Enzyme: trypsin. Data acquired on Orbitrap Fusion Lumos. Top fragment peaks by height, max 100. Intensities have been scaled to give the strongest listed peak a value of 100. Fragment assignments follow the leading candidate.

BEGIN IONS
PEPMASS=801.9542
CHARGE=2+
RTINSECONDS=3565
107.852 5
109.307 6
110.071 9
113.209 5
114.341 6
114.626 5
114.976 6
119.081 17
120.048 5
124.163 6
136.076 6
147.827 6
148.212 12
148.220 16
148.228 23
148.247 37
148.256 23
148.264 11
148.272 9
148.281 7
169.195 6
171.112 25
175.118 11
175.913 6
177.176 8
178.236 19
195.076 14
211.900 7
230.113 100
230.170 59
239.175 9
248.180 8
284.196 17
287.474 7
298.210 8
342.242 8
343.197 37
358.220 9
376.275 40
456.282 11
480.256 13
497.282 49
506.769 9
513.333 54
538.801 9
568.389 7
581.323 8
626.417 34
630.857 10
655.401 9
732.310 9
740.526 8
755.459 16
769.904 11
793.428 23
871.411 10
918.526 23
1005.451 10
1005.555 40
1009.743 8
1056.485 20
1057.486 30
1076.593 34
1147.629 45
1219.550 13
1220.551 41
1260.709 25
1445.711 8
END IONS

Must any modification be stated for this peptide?
Yep: a TMT 6/10/11-plex tag on K12.

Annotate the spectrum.
m/z 110.071: Imm-H
m/z 136.076: Imm-Y
m/z 230.113: b2
m/z 230.170: tag ion
m/z 298.210: internal ILA
m/z 343.197: b3
m/z 376.275: y1
m/z 456.282: b4
m/z 513.333: y2
m/z 538.801: y7²⁺
m/z 581.323: b6-NH3
m/z 626.417: y3
m/z 630.857: y9²⁺
m/z 755.459: y4
m/z 918.526: y5
m/z 1005.555: y6
m/z 1076.593: y7
m/z 1147.629: y8
m/z 1260.709: y9

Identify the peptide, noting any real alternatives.
TQILAASYELHK[+229.1629]
Assignment confidence: 99%

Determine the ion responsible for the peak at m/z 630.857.
The ion observed at m/z 630.857 is y9²⁺. It represents the last 9 residues (LAASYELHK), charge 2+.

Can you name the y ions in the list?
y1, y2, y3, y4, y5, y6, y7, y8 and y9.